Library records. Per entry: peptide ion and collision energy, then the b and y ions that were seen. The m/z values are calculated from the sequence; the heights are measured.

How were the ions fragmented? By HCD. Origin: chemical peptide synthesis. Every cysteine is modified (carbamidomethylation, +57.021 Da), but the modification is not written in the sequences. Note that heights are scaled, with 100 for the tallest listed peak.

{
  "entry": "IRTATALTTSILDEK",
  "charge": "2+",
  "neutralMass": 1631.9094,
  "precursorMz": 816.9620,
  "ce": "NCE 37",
  "peakList": [[1357.769, 100, "b(13)"], [147.113, 99, "y(1)"], [1016.573, 84, "b(10)"], [276.155, 80, "y(2)"], [727.446, 63, "b(7)"], [391.182, 55, "y(3)"], [504.266, 51, "y(4)"], [1129.658, 45, "b(11)"], [614.362, 24, "b(6)"], [1242.742, 20, "b(12)"], [414.751, 16, "b(8)++"], [617.350, 14, "y(5)"], [828.494, 13, "b(8)"]]
}

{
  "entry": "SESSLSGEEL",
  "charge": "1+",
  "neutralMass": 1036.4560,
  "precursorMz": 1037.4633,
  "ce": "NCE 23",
  "peakList": [[906.369, 100, "b(9)"], [777.326, 73, "b(8)"], [534.241, 60, "y(5)"], [591.262, 32, "b(6)"], [647.325, 29, "y(6)"], [821.389, 28, "y(8)"], [504.230, 22, "b(5)"], [734.357, 19, "y(7)"], [648.284, 10, "b(7)"], [261.145, 5, "y(2)"], [304.114, 5, "b(3)"], [390.187, 4, "y(3)"], [391.146, 4, "b(4)"], [217.082, 3, "b(2)"], [447.209, 2, "y(4)"]]
}

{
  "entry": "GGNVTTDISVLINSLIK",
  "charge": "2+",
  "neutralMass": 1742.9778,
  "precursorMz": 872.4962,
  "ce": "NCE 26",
  "peakList": [[1416.831, 100, "y(13)"], [986.624, 81, "y(9)"], [1315.783, 69, "y(12)"], [229.093, 65, "b(3)"], [1214.735, 56, "y(11)"], [328.162, 37, "b(4)"], [800.524, 34, "y(7)"], [574.356, 32, "y(5)"], [1099.708, 32, "y(10)"], [429.209, 30, "b(5)"], [899.592, 29, "y(8)"], [687.440, 28, "y(6)"], [758.368, 17, "b(8)"], [260.197, 14, "y(2)"], [645.284, 11, "b(7)"], [147.113, 9, "y(1)"], [460.313, 9, "y(4)"]]
}

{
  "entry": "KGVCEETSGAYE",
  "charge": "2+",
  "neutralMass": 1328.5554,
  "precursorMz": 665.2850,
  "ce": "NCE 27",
  "peakList": [[1019.446, 100, "b(10)"], [311.124, 63, "y(2)"], [148.060, 28, "y(1)"], [948.409, 21, "b(9)"], [1182.510, 18, "b(11)"], [510.227, 9, "b(10)++"], [891.388, 7, "b(8)"], [804.356, 6, "b(7)"], [474.708, 4, "b(9)++"], [591.758, 4, "b(11)++"], [703.308, 4, "b(6)"], [574.265, 3, "b(5)"], [439.182, 2, "y(4)"], [285.192, 1, "b(3)"], [382.161, 1, "y(3)"]]
}

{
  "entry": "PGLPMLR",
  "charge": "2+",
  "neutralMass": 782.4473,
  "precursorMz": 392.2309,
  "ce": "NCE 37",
  "peakList": [[155.081, 100, "b(2)"], [516.296, 82, "y(4)"], [686.402, 46, "y(6)"], [175.119, 35, "y(1)"], [268.166, 9, "b(3)"], [419.243, 9, "y(3)"], [629.380, 9, "y(5)"], [288.203, 7, "y(2)"], [258.652, 6, "y(4)++"]]
}